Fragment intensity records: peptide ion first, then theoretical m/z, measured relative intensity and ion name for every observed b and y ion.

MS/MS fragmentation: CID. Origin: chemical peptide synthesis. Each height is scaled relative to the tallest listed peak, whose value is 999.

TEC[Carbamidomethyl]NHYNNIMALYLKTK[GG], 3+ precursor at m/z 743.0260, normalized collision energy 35
261.1557 100 y1
362.2034 140 y2
383.7265 50 y5^2
391.1282 20 b3
403.1503 20 b6^2
440.2686 90 y6^2
460.1718 20 b7^2
475.7871 40 y7^2
490.2984 420 y3
505.1711 20 b4
517.1932 100 b8^2
541.3074 60 y8^2
573.7353 380 b9^2
597.8494 60 y9^2
603.3824 679 y4
639.2555 180 b10^2
642.2300 80 b5
654.8708 60 y10^2
674.7741 779 b11^2
711.8923 100 y11^2
731.3161 609 b12^2
766.4457 999 y5
793.4240 20 y12^2
805.2933 110 b6
812.8478 380 b13^2
861.9534 110 y13^2
869.3898 260 b14^2
879.5298 380 y6
918.9749 50 y14^2
919.3363 50 b7
933.4373 50 b15^2
950.5670 370 y7
983.9611 170 b16^2
998.9902 60 y15^2
1033.3793 80 b8
1063.5115 30 y16^2
1081.6074 250 y8
1146.4633 100 b9
1277.5038 40 b10
1348.5409 30 b11
1461.6250 20 b12

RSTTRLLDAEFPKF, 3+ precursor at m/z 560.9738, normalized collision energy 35
294.1812 20 y2
301.6721 10 b5^2
391.2340 70 y3
414.7561 10 b7^2
472.2696 310 b8^2
507.7882 40 b9^2
538.3024 50 y4
572.3094 380 b10^2
645.8437 999 b11^2
694.3701 60 b12^2
738.3821 40 y6
758.4175 210 b13^2

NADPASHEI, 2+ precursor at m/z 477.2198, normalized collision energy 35
186.0873 244 b2
243.1214 186 y4^2
301.1143 290 b3
327.1663 70 y6^2
384.6798 337 y7^2
398.2034 81 y3
411.6725 999 b8^2
420.1983 35 y8^2
469.2041 790 b5
556.2725 23 y5
653.3253 906 y6
693.2951 23 b7
768.3522 685 y7
822.3376 279 b8

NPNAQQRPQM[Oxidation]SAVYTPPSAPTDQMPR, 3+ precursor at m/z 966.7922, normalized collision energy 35
517.7599 23 b9^2
525.2416 11 b5
531.2708 57 y4
550.2637 34 y10^2
591.2776 23 b10^2
598.7900 758 y11^2
649.3139 69 y12^2
653.3002 46 b6
670.3122 80 b12^2
719.8464 264 b13^2
730.8456 23 y13^2
747.3454 34 y6
780.3798 34 y14^2
801.3781 172 b14^2
809.4012 34 b7
815.8983 23 y15^2
844.3982 402 y7
851.9019 999 b15^2
859.4143 23 y16^2
900.4283 92 b16^2
906.4540 34 b8
915.4353 57 y8
932.9320 80 y17^2
948.9547 723 b17^2
992.4707 34 b18^2
996.9613 34 y18^2
1002.4673 57 y9
1027.9893 184 b19^2
1034.5126 23 b9
1045.4877 34 y19^2
1099.5200 138 y10
1123.5382 11 y20^2
1184.5530 11 b22^2
1187.5675 23 y21^2
1196.5729 907 y11
1248.5823 23 b23^2
1251.5968 23 y22^2
1297.6205 149 y12
1314.1025 23 b24^2
1339.6172 34 b12
1344.1368 57 y24^2
1438.6855 46 b13
1460.6838 69 y13
1559.7522 23 y14
1601.7489 34 b14
1702.7966 172 b15

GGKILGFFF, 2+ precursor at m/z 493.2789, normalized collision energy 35
166.0863 280 y1
243.1452 40 b3
313.1547 659 y2
356.2292 140 b4
410.7394 230 b8^2
436.2574 20 y7^2
460.2231 80 y3
469.3133 899 b5
517.2446 480 y4
526.3348 100 b6
630.3286 140 y5
673.4032 679 b7
743.4127 60 y6
820.4716 999 b8
871.5076 10 y7

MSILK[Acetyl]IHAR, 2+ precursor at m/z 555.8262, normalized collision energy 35
175.1190 160 y1
219.0798 60 b2
246.1561 250 y2
332.1638 200 b3
333.7059 30 y5^2
383.2150 679 y3
390.2480 240 y6^2
433.2519 20 b7^2
445.2479 110 b4
446.7900 619 y7^2
468.7704 30 b8^2
490.3060 380 y8^2
496.2990 969 y4
615.3535 160 b5
666.4045 999 y5
728.4375 110 b6
779.4886 709 y6
865.4964 360 b7
892.5727 170 y7
936.5335 300 b8
979.6047 110 y8

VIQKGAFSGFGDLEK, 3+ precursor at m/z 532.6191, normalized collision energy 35
213.1598 110 b2
235.1603 10 b4^2
276.1554 20 y2
341.2183 30 b3
354.6818 70 y6^2
372.7238 20 b7^2
383.1925 60 y7^2
389.2395 30 y3
416.2398 80 b8^2
426.7085 150 y8^2
444.7505 30 b9^2
469.3133 40 b4
500.2427 90 y9^2
504.2664 150 y4
518.2847 70 b10^2
526.3348 90 b5
546.7955 10 b11^2
561.2878 270 y5
597.3719 40 b6
604.3090 30 b12^2
628.3195 80 y12^2
660.8510 20 b13^2
692.3488 999 y13^2
708.3563 130 y6
725.3723 40 b14^2
744.4403 90 b7
748.8908 80 y14^2
765.3777 130 y7
831.4723 40 b8
852.4098 70 y8
888.4938 60 b9

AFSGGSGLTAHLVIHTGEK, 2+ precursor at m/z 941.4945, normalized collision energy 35
333.1768 58 y3
434.2245 232 y4
507.2198 14 b6
564.2413 14 b7
571.2834 463 y5
659.8775 145 y12^2
677.3253 58 b8
684.3675 680 y6
688.3882 87 y13^2
724.8859 72 b15^2
731.9042 116 y14^2
760.4150 232 y15^2
775.4097 87 b16^2
778.3730 58 b9
783.4359 521 y7
788.9257 275 y16^2
803.9205 87 b17^2
832.4418 666 y17^2
849.4101 87 b10
868.4418 724 b18^2
896.5200 463 y8
905.9760 188 y18^2
986.4690 348 b11
1033.5789 753 y9
1099.5531 521 b12
1104.6160 463 y10
1198.6215 999 b13
1205.6637 883 y11
1311.7056 970 b14
1318.7478 145 y12
1375.7692 217 y13
1448.7645 420 b15
1462.8013 72 y14
1519.8228 29 y15
1549.8121 130 b16
1576.8442 43 y16
1606.8336 29 b17
1663.8762 58 y17
1735.8762 29 b18

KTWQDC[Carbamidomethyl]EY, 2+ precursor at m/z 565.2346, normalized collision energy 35
182.0812 220 y1
230.1499 50 b2
311.1237 40 y2
416.2292 90 b3
471.1544 100 y3
474.6976 140 b7^2
544.2878 280 b4
586.1813 180 y4
659.3148 160 b5
714.2399 90 y5
819.3454 180 b6
900.3193 100 y6
948.3880 999 b7

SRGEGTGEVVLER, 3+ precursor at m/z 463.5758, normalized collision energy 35
175.1190 50 y1
258.6606 180 y4^2
304.1616 310 y2
308.1949 260 y5^2
323.1512 10 b7^2
372.7162 30 y6^2
387.6725 260 b8^2
401.2269 70 y7^2
417.2456 849 y3
430.2045 20 b4
437.2067 759 b9^2
451.7507 260 y8^2
487.2259 589 b5
516.3140 999 y4
543.2829 390 b11^2
588.2736 80 b6
607.8042 80 b12^2
615.3824 240 y5
645.2951 40 b7
744.4250 20 y6
774.3376 240 b8
801.4465 10 y7
873.4061 150 b9
972.4745 10 b10

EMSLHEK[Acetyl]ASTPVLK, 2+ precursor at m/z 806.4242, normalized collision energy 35
260.1969 120 y2
261.0904 30 b2
348.1224 20 b3
359.2653 20 y3
443.2738 60 y8^2
449.2104 20 b7^2
456.3181 509 y4
461.2065 20 b4
484.7289 30 b8^2
507.7951 50 y9^2
528.2449 70 b9^2
557.3657 130 y5
576.3246 539 y10^2
578.7688 120 b10^2
598.2654 190 b5
632.8666 190 y11^2
644.3978 240 y6
676.3826 450 y12^2
676.8294 70 b12^2
715.4349 430 y7
727.3079 200 b6
733.3714 90 b13^2
741.9029 999 y13^2
885.5404 440 y8
897.4135 170 b7
968.4506 270 b8
1014.5830 619 y9
1055.4827 120 b9
1151.6418 380 y10
1156.5303 220 b10
1264.7260 40 y11
1351.7579 50 y12
1352.6515 200 b12
1465.7356 140 b13
1482.7985 10 y13

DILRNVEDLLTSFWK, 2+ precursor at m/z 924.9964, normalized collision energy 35
333.1921 170 y2
342.2024 10 b3
420.7323 20 b7^2
478.2458 30 b8^2
480.2605 110 y3
498.3035 50 b4
505.2713 10 y8^2
534.7878 100 b9^2
567.2925 210 y4
591.3299 100 b10^2
612.3464 40 b5
619.3268 20 y10^2
641.8537 60 b11^2
668.3402 300 y5
676.3483 50 y11^2
685.3698 10 b12^2
711.4148 50 b6
754.3988 30 y12^2
781.4243 150 y6
810.9409 40 y13^2
840.4574 340 b7
851.9436 230 b14^2
867.4828 929 y14^2
894.5084 799 y7
955.4843 999 b8
1009.5353 190 y8
1068.5684 390 b9
1138.5779 80 y9
1181.6525 430 b10
1237.6464 40 y10
1282.7002 190 b11
1351.6892 230 y11
1369.7322 170 b12
1516.8005 549 b13
1702.8799 170 b14